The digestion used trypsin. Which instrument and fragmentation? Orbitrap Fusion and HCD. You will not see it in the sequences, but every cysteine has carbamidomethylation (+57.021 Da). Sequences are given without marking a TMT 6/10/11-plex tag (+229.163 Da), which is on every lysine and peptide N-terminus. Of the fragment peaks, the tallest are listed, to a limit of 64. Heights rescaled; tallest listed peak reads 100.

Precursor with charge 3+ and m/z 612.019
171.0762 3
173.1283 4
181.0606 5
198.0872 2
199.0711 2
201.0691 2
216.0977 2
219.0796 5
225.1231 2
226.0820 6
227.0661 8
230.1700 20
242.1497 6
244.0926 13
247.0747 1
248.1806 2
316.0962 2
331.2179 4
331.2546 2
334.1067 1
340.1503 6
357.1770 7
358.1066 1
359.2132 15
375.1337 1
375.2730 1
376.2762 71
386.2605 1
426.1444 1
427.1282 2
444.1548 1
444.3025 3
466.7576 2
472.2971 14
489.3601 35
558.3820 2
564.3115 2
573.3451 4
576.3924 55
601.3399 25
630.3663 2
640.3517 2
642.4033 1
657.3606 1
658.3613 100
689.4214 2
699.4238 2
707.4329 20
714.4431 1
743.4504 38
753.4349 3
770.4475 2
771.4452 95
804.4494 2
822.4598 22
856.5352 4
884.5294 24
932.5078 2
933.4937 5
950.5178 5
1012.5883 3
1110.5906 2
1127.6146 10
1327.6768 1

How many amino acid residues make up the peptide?
12 amino acid residues.

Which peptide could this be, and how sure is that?
ELEGLLQDMSIK, probability 0.99

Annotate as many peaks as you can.
y1+ +K 376.2762
y2+ +I 489.3601
y3+ +S 576.3924
y4+ +M 707.4329
y5+ +D 822.4598
y6+ +Q 950.5178
b1+ +E 359.2132
b2+ +L 472.2971
b3+ +E 601.3399
b4+ +G 658.3613
b5+ +L 771.4452
b6+ +L 884.5294
b7+ +Q 1012.5883
b8+ +D 1127.6146
y3-H2O+ 558.3820
y4-H2O+ 689.4214
y5-H2O+ 804.4494
y6-H2O+ 932.5078
y6-NH3+ 933.4937
y6-H2O++ 466.7576
b4-H2O+ 640.3517
b5-H2O+ 753.4349
b8-NH3+ 1110.5906
b10-H2O+ 1327.6768
a1+ 331.2179
a2+ 444.3025
a3+ 573.3451
a4+ 630.3663
a5+ 743.4504
a6+ 856.5352
internal MS-H2O 201.0691
internal QD-CO 216.0977
internal MS 219.0796
internal LQ 242.1497
internal QD 244.0926
internal DM 247.0747
internal DMS-H2O 316.0962
internal DMS 334.1067
internal LQD 357.1770
internal QDM 375.1337
cleaved tag 230.1700

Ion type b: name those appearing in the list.
b1, b2, b3, b4, b5, b6, b7 and b8.